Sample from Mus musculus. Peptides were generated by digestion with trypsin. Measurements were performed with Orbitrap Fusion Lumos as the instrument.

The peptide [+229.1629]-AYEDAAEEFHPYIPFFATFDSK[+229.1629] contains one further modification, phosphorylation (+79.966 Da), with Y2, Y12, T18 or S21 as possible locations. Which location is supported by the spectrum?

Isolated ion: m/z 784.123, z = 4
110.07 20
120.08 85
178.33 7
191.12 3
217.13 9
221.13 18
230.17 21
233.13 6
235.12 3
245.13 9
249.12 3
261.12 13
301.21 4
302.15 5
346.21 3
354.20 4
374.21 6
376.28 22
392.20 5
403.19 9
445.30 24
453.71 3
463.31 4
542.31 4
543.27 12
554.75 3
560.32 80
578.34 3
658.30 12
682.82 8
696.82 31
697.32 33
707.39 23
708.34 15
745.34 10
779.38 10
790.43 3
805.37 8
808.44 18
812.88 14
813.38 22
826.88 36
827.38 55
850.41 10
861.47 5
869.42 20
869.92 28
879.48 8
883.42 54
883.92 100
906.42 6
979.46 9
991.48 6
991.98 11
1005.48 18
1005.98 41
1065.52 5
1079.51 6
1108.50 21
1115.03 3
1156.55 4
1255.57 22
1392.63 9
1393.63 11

The modification is placed on S21, which gives [+229.1629]-AYEDAAEEFHPYIPFFATFDS[+79.9663]K[+229.1629]. Checked against y4^2+ at 403.19, y2 at 543.27 and y3 at 658.30: S21 fits, no fit for T18. Supporting ion data: b12^2+ at 826.88, b13^2+ at 883.42 and b15^2+ at 1005.48. Fit: S21, not Y12. Evidence: b10^2+ at 696.82, b12^2+ at 826.88 and b13^2+ at 883.42. Fits S21. Does not fit Y2.

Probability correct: 0.99
Annotated peaks: 376.28 y1 +K[+229.1629]; 543.27 y2 +S[+79.9663]; 658.30 y3 +D; 805.37 y4 +F; 403.19 y4^2+; 906.42 y5 +T; 453.71 y5^2+; 301.21 b1 +[+229.1629]-A; 708.34 b4 +YED; 779.38 b5 +A; 850.41 b6 +A; 979.46 b7 +E; 1108.50 b8 +E; 1255.57 b9 +F; 1392.63 b10 +H; 696.82 b10^2+; 745.34 b11^2+ +P; 826.88 b12^2+ +Y; 883.42 b13^2+ +I; 1005.48 b15^2+ +PF; 445.30 y2-H3PO4; 560.32 y3-H3PO4; 707.39 y4-H3PO4; 354.20 y4-H3PO4^2+; 808.44 y5-H3PO4; 879.48 y6-H3PO4; 217.13 internal PF-CO; 221.13 internal TF-CO; 233.13 internal PY-CO; 235.12 internal HP; 245.13 internal PF; 249.12 internal TF; 261.12 internal PY; 374.21 internal PYI; 392.20 internal PFF; 110.07 immonium H; 120.08 immonium F; 230.17 tag ion; 697.32 b10^2+ M+1; 827.38 b12^2+ M+1; 883.92 b13^2+ M+1; 1005.98 b15^2+ M+1; 1393.63 b10 M+1